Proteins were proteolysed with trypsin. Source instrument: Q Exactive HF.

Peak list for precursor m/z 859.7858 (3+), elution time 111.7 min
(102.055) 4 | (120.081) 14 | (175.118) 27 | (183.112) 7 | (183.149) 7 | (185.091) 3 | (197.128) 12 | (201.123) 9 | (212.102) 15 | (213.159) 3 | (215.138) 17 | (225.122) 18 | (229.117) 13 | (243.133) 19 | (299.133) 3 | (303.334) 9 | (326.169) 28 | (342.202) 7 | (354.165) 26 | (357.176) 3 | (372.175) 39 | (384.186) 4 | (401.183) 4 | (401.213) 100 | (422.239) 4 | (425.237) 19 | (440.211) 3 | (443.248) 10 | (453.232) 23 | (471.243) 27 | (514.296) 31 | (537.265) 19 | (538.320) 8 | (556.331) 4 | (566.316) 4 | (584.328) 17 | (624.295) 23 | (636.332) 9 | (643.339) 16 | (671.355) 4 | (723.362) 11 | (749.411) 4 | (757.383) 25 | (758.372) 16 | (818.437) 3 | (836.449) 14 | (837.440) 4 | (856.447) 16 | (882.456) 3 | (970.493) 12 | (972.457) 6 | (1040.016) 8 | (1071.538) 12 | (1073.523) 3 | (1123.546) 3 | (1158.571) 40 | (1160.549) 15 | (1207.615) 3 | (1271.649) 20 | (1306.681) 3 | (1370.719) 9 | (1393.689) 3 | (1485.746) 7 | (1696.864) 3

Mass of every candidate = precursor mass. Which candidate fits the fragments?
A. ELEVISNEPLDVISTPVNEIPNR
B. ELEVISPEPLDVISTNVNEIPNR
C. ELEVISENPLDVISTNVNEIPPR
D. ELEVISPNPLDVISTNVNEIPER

Option: D; peptide: ELEVISPNPLDVISTNVNEIPER. b and y ions matched to peaks: 6 for A, 6 for B, 6 for C and 21 for D.

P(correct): 0.99
Ion assignments:
175.118 y1 +R
401.213 y3 +PE
514.296 y4 +I
643.339 y5 +E
757.383 y6 +N
856.447 y7 +V
970.493 y8 +N
1071.538 y9 +T
1158.571 y10 +S
1271.649 y11 +I
636.332 y11²⁺
1370.719 y12 +V
1485.746 y13 +D
243.133 b2 +EL
372.175 b3 +E
471.243 b4 +V
584.328 b5 +I
671.355 b6 +S
882.456 b8 +PN
1207.615 b11 +PLD
1306.681 b12 +V
384.186 y3-NH3
225.122 b2-H2O
354.165 b3-H2O
453.232 b4-H2O
566.316 b5-H2O
102.055 a1
215.138 a2
443.248 a4
556.331 a5
183.112 int IS-H2O
185.091 int SP
201.123 int IS
212.102 int PN
213.159 int VI
229.117 int EV
299.133 int SPN
326.169 int PLD
342.202 int LEV
357.176 int NEI
422.239 int PNPL
425.237 int PLDV
440.211 int NPLD
537.265 int PNPLD
538.320 int PLDVI